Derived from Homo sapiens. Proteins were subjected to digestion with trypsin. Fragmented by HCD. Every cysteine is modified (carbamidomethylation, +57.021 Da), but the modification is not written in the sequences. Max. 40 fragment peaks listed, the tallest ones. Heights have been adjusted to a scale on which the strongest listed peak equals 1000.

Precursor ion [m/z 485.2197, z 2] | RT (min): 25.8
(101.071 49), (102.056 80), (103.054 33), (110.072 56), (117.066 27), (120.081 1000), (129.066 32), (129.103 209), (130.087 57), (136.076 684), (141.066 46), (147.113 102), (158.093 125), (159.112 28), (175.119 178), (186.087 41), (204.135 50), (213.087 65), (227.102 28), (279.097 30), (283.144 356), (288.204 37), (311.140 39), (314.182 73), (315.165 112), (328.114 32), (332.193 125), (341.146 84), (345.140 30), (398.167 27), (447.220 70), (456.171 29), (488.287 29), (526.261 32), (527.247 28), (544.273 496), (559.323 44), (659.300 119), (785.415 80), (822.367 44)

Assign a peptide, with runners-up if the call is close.
FYDPDQGK
Assignment confidence: very strong

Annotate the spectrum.
y1 147.113
y2 204.135
y3 332.193
y4 447.220
y5 544.273
y6 659.300
y7 822.367
b2 311.140
y1-H2O 129.103
y1-NH3 130.087
y3-H2O 314.182
y3-NH3 315.165
y5-H2O 526.261
y5-NH3 527.247
a2 283.144
a3 398.167
internal-QG-CO 158.093
internal-QG 186.087
internal-DP 213.087
internal-YD 279.097
internal-DPD 328.114
internal-PDQ 341.146
internal-DPDQ 456.171
imm. Q 101.071
imm. F 120.081
imm. Y 136.076

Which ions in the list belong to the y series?
y1, y2, y3, y4, y5, y6 and y7.

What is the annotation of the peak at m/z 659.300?
m/z 659.300 is assigned as y6, that is, the last 6 residues (DPDQGK), charge 1+.